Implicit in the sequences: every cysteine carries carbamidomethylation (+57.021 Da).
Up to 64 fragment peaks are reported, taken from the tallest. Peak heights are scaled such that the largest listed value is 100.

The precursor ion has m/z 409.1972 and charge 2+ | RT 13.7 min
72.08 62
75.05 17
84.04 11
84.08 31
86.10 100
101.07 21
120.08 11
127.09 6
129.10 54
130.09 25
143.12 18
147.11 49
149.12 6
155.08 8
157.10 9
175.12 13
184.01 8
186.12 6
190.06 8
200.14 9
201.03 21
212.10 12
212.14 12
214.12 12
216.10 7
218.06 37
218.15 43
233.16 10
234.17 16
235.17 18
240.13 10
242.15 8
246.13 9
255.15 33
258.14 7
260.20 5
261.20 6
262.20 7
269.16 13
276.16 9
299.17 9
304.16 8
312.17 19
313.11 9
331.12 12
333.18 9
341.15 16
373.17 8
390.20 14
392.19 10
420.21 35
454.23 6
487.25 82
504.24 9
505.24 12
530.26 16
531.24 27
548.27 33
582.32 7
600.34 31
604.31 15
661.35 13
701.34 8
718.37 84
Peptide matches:
1. GCLPNEK 99%
Molecular formula: C33H56N10O12S; Precursor error: -0.2 ppm; Bond coverage: 5 of 6; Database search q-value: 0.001; Measured neutral mass: 816.380 Da; Order not fixed by the main ion series: G1-C2
Interpreted peaks:
84.04: Imm-E-H2O
84.08: Imm-K-NH3
86.10: Imm-L/I
129.10: y1-H2O
130.09: y1-NH3
147.11: y1
190.06: a2
218.06: b2
258.14: y2-H2O
276.16: y2
341.15: int PNE
373.17: y3-NH3
390.20: y3
454.23: int LPNE
487.25: y4
582.32: y5-H2O
600.34: y5

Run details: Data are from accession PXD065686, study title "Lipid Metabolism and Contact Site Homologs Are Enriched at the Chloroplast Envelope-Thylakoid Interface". Organism: Lathyrus oleraceus. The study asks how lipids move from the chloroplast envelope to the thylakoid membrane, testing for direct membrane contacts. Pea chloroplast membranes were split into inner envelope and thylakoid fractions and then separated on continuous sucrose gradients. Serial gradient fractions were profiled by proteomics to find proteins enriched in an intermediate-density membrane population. Conditions of this sample: material: chloroplast membrane fraction; extract: sucrose gradient membrane fraction, in-gel tryptic digest. Cleaved with trypsin. The mass spectrometer used for acquisition was Orbitrap Eclipse.